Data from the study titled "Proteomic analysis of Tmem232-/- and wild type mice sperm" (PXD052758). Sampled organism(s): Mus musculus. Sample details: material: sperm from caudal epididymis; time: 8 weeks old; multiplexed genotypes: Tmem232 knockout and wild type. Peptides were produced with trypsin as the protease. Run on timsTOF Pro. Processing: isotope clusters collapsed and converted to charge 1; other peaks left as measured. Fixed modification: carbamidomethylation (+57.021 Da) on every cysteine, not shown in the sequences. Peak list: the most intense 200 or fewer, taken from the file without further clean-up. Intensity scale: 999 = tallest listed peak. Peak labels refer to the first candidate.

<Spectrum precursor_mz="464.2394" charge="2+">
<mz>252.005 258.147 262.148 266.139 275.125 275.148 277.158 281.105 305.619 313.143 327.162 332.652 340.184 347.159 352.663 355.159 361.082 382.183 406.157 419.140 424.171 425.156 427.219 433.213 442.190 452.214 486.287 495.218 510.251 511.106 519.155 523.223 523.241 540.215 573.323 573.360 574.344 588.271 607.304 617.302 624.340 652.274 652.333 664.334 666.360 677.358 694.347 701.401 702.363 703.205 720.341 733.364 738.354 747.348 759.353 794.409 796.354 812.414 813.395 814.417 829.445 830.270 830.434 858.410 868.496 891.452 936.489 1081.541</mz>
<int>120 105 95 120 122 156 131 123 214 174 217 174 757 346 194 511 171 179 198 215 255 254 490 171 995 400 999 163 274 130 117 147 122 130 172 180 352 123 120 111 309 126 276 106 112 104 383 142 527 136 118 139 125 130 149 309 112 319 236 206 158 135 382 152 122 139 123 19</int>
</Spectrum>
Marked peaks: y4 = 486.287; b4 = 442.190; int(PIE) = 340.184; y6 = 702.363; b3 = 355.159; int(ESPI) = 427.219; y7 = 830.434; y7-H2O = 812.414; b6 = 652.333; b4-NH3 = 425.156; y7-NH3 = 813.395; a3 = 327.162; y5 = 573.323; y2-H2O = 258.147
Putative IDs:
- PQESPIEK (99%)
Chemical formula: C40H66N10O15 | Calculated monoisotopic mass: 926.4709 Da | Precursor error: -7.2 ppm | Matched intensity: 41% | Bond coverage: 5 of 7 | Source protein: Amine oxidase [copper-containing] 3 (Aoc3, O70423) | Position in protein: 616-623 | Specificity: one end was not made by the enzyme | Residues whose order the peaks leave open: P5-I6, E7-K8